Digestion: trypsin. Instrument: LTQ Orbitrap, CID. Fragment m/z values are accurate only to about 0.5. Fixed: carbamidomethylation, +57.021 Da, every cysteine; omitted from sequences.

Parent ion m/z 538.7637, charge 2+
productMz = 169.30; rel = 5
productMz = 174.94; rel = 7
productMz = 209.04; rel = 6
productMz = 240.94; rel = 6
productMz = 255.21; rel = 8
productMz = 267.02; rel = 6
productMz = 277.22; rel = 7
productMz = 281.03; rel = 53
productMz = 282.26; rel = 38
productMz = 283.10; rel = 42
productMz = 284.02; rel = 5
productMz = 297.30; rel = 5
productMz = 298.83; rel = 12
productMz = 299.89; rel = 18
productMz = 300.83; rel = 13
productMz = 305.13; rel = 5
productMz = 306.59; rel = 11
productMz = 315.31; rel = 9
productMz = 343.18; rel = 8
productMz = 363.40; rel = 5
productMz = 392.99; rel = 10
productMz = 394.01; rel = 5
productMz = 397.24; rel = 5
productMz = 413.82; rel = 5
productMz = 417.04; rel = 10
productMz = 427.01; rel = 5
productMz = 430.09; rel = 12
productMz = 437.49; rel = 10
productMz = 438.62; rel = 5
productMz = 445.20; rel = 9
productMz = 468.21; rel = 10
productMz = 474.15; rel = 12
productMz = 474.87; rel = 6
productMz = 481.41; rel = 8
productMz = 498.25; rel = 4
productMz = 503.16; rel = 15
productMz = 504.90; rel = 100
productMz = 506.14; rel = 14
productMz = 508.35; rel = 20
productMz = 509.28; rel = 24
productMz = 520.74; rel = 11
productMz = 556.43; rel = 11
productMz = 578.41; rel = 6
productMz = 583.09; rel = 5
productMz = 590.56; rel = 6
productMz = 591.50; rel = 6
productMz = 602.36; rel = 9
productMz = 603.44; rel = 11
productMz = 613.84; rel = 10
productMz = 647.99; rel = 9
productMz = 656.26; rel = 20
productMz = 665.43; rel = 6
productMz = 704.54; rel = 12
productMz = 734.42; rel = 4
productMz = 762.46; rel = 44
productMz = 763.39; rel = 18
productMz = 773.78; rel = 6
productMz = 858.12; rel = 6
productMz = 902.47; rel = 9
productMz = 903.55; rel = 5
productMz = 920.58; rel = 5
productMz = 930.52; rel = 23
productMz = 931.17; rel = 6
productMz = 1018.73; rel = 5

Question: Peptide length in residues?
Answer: The peptide has 10 residues.

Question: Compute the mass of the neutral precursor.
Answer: Multiplying (m/z − 1.00728) by 2 gives a neutral mass of 1075.513 Da.

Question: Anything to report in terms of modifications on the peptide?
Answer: No, nothing to report.

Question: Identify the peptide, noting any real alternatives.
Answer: RADMSSNPAK (firm, 99%)

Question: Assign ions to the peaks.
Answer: 281.03 (b5^2), 762.46 (b7), 930.52 (b9), 763.39 (b7+i), 474.15 (b4), 603.44 (y6), 902.47 (y9-18 or a9), 315.31 (y3 or a3), 343.18 (b3), 297.30 (y3-18), 920.58 (y9), 498.25 (y5-18)

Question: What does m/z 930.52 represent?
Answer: The peak at m/z 930.52 belongs to b9, i.e. the first 9 residues (RADMSSNPA), charge 1+.

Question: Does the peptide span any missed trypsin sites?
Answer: Cleavage was missed after R1, for a total of 1.

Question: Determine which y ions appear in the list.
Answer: y6 and y9.